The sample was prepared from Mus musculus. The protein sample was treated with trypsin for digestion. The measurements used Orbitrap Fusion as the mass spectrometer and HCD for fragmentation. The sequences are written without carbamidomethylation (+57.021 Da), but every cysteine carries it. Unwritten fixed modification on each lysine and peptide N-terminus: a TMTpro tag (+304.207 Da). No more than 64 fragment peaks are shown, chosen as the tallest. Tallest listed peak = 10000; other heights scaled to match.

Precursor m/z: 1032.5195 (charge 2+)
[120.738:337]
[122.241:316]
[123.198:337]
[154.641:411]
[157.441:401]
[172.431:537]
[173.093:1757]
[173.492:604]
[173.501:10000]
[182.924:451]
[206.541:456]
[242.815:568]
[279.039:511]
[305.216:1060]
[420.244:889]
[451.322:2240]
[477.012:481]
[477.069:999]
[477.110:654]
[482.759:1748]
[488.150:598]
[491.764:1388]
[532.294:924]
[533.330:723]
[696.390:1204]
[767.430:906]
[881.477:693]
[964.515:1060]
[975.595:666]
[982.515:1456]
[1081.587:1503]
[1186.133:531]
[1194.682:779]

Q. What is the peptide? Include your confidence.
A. DLYANTVLSGGTTMYPG
Reliability: 0.99

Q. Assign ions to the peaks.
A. y2 (173.093) | b7 (1081.587) | b6 (982.515) | b3 (696.390) | tag ion (305.216) | b6-H2O (964.515) | b4 (767.430) | b1 (420.244) | b8 (1194.682) | b2 (533.330) | b5 (881.477)

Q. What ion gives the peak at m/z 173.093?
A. At m/z 173.093 the ion is y2, which denotes the last 2 residues (PG), charge 1+.